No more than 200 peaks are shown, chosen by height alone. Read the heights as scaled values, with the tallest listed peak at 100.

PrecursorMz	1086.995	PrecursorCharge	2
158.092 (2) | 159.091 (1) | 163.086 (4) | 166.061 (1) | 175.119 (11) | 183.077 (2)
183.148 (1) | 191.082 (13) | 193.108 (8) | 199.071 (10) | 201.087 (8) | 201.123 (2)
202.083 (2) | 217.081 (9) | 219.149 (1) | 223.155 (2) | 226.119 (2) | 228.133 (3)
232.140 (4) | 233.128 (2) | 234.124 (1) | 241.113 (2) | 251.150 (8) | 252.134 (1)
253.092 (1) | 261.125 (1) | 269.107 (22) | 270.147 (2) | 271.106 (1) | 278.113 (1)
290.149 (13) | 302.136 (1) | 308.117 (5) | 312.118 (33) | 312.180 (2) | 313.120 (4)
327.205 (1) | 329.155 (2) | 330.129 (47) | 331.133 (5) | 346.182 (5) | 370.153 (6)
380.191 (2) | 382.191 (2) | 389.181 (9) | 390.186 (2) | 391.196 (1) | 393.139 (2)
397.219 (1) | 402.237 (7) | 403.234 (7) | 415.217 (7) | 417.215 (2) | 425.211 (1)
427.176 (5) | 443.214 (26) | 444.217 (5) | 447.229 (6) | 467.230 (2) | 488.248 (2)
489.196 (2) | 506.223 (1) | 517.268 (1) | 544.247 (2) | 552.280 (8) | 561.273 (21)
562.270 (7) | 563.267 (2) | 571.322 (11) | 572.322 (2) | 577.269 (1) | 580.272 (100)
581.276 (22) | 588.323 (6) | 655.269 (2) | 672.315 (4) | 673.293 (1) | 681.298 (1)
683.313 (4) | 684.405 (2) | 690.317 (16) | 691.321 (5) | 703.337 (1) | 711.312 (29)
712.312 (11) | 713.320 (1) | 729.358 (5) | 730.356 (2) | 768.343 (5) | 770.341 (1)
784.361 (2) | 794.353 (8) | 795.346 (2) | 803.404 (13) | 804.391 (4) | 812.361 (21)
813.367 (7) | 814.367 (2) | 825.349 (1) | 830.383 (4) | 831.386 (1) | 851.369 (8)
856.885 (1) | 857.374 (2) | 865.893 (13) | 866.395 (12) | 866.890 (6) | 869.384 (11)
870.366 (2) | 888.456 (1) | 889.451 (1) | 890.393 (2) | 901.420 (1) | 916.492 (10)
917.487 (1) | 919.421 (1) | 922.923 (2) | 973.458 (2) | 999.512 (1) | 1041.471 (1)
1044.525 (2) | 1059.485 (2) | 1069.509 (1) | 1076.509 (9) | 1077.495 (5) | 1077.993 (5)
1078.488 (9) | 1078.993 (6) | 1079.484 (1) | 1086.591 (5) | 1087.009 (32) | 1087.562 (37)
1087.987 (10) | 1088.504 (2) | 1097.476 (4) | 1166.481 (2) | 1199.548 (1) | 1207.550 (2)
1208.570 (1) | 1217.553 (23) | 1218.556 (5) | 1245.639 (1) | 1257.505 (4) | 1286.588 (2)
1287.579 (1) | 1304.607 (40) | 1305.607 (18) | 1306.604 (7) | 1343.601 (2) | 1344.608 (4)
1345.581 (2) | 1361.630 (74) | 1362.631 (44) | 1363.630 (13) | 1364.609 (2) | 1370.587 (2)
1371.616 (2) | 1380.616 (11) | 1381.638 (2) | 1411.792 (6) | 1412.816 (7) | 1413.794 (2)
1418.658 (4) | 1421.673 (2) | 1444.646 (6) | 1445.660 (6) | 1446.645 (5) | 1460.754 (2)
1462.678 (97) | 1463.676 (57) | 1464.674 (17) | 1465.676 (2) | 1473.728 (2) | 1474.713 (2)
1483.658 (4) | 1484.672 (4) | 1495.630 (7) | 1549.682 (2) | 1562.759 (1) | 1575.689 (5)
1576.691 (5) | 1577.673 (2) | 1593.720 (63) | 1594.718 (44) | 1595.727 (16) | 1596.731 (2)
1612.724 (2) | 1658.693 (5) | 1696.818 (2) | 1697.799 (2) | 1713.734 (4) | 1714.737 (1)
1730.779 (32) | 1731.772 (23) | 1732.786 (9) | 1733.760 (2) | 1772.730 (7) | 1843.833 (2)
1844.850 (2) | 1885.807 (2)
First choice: [+42.0106]-ASEIHMTGPMC[+57.0215]LIENTNGR
How sure: firm, 99%
Modifications: acetylation on the N-terminus and carbamidomethylation on C11; Molecular formula: C88H145N27O31S3; Intensity explained: 72%; Residues whose order the peaks leave open: A1-S2
Explained peaks: 175.12 -> y1; 232.14 -> y2; 346.18 -> y3; 447.23 -> y4; 561.27 -> y5; 690.32 -> y6; 803.40 -> y7; 916.49 -> y8; 1076.51 -> y9; 1207.55 -> y10; 1304.61 -> y11; 1361.63 -> y12; 1462.68 -> y13; 1593.72 -> y14; 1730.78 -> y15; 865.89 -> y15++; 201.09 -> b2; 330.13 -> b3; 443.21 -> b4; 580.27 -> b5; 711.31 -> b6; 812.36 -> b7; 869.38 -> b8; 1097.48 -> b10; 1257.51 -> b11; 1370.59 -> b12; 1612.72 -> b14; 158.09 -> y1-NH3; 329.16 -> y3-NH3; 544.25 -> y5-NH3; 673.29 -> y6-NH3; 1059.49 -> y9-NH3; 1286.59 -> y11-H2O; 1344.61 -> y12-NH3; 856.89 -> y15-H2O++; 857.37 -> y15-NH3++; 183.08 -> b2-H2O; 312.12 -> b3-H2O; 794.35 -> b7-H2O; 851.37 -> b8-H2O; 302.14 -> a3; 415.22 -> a4; 552.28 -> a5; 683.31 -> a6; 784.36 -> a7; 1078.49 -> prec-NH3++; 199.07 -> int SE-H2O; 217.08 -> int SE; 223.16 -> int IH-CO; 241.11 -> int HM-CO; 251.15 -> int IH; 269.11 -> int HM; 370.15 -> int HMT; 380.19 -> int EIH; 382.19 -> int IHM; 427.18 -> int HMTG; 313.12 -> b3-H2O 13C; 331.13 -> b3 13C; 444.22 -> b4 13C; 581.28 -> b5 13C; 691.32 -> y6 13C; 712.31 -> b6 13C; 713.32 -> b6 13C2; 813.37 -> b7 13C; 814.37 -> b7 13C2; 866.40 -> y15++ 13C; 866.89 -> y15++ 13C2; 917.49 -> y8 13C; 1078.99 -> prec-NH3++ 13C; 1305.61 -> y11 13C; 1306.60 -> y11 13C2; 1362.63 -> y12 13C; 1363.63 -> y12 13C2; 1463.68 -> y13 13C; 1464.67 -> y13 13C2; 1465.68 -> y13 13C3; 1594.72 -> y14 13C; 1595.73 -> y14 13C2; 1596.73 -> y14 13C3; 1731.77 -> y15 13C; 1732.79 -> y15 13C2

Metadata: Origin (species): Homo sapiens. Sample details: material: primary meningeal cells; extract: tryptic digest, total proteome. enzyme=trypsin. Run on Q Exactive HF.